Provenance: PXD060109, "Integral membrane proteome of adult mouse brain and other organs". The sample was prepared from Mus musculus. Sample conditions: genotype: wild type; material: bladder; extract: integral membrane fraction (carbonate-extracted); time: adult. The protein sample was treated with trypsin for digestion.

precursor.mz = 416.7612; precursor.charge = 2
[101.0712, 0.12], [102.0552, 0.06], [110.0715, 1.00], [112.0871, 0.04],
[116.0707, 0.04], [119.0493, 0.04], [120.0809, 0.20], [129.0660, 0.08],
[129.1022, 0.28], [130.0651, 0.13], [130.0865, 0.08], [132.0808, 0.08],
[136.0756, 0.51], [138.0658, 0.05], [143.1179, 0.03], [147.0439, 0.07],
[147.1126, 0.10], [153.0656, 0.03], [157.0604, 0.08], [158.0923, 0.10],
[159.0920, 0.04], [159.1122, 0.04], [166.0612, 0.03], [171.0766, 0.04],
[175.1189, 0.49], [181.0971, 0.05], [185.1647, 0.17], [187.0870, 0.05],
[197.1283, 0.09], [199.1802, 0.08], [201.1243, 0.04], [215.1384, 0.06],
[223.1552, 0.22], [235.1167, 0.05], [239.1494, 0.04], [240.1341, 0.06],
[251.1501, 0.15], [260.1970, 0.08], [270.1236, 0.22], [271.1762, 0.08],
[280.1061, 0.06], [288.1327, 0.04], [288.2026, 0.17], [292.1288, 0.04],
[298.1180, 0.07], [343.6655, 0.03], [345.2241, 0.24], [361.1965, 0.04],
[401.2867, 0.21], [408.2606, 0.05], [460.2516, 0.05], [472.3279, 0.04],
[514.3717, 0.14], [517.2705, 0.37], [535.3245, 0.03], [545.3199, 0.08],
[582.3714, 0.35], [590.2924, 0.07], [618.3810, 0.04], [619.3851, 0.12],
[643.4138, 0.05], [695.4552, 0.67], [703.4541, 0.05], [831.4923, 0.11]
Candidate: HLGKHLK
Chance of being right: 75%
Runners-up: something else, probability 25%
Fragment assignments: 147.1126 is y1 +K; 260.1970 is y2 +L; 582.3714 is y5 +GKH; 695.4552 is y6 +L; 251.1501 is b2 +HL; 129.1022 is y1-H2O; 130.0865 is y1-NH3; 223.1552 is a2; 110.0715 is imm. H
Further peaks fit a co-eluting peptide: YQKSTELLIR [z=3] - 175.1189 is y1; 288.2026 is y2; 292.1288 is b2; 401.2867 is y3; 514.3717 is y4; 643.4138 is y5; 831.4923 is y7